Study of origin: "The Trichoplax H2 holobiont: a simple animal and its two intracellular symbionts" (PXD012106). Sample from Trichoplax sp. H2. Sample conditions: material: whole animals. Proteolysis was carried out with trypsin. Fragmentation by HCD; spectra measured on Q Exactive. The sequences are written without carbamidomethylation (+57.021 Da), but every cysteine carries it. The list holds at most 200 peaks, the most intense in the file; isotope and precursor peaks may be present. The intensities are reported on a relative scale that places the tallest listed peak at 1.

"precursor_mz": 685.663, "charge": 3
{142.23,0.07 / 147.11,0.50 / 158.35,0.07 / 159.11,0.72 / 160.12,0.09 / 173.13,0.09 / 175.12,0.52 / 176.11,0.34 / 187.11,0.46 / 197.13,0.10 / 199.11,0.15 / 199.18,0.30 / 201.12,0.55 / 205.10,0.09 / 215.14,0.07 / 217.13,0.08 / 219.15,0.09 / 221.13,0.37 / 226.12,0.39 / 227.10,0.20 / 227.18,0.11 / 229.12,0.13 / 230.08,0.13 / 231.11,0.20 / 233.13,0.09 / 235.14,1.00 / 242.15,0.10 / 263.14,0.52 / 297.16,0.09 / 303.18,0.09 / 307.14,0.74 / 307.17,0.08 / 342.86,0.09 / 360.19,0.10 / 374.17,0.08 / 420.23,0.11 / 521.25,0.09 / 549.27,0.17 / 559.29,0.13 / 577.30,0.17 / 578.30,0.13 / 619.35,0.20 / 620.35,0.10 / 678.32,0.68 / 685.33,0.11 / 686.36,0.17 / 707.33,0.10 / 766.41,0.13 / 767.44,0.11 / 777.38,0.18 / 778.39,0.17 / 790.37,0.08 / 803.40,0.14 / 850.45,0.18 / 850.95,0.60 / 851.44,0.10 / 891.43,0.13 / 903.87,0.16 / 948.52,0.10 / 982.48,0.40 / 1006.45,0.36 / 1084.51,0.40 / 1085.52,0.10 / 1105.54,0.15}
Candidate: YVVTNPEFVDNVEEICK
ID confidence: secure, 99%
Modifications: only the fixed ones
Formula: C91H139N21O31S
Calculated mass: 2053.9667 Da
Matched intensity: 36%
Backbone bonds with an ion: 11 of 16
Peak labels: a2 (235.14), y2 (307.14), y5 (678.32), b2 (263.14), y1 (147.11), y8 (1006.45), y6 (777.38), y4 (549.27), y6 iso1 (778.39), b5 (577.30), b7 (803.40), y7 (891.43), b5-18 (559.29), b5 iso1 (578.30), y3 (420.23), internal PEF (374.17)